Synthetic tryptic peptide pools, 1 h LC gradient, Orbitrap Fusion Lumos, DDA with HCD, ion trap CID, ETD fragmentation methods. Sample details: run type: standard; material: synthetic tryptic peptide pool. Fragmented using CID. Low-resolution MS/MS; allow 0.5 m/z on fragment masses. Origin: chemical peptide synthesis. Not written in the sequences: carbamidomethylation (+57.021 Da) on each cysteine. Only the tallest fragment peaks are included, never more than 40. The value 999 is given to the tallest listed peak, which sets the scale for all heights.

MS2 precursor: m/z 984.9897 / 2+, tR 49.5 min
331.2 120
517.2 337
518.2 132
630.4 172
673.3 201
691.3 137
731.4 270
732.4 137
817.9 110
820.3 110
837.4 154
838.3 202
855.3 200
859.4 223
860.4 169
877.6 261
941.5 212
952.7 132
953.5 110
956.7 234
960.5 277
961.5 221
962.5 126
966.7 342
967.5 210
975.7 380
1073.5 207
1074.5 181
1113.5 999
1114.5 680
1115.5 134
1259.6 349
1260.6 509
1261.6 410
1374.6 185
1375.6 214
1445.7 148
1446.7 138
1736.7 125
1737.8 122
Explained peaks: [(331.2, "y3"), (517.2, "y5"), (518.2, "y5 M+1"), (630.4, "y6 or y12^2"), (731.4, "y7"), (732.4, "y7 M+1"), (859.4, "y8"), (960.5, "y9"), (975.7, "prec-H2O^2"), (1073.5, "y10"), (1259.6, "y12"), (1445.7, "y13"), (1446.7, "y13 M+1")]
Proposed sequence: YATSTWGELTQTLGEVGR (very high, 99%)
Modifications: none
Molecular formula: C86H133N23O30
Calculated monoisotopic mass: 1967.9589 Da
Mass error: +3.0 ppm
Explained intensity: 30%
Measured neutral mass: 1967.965 Da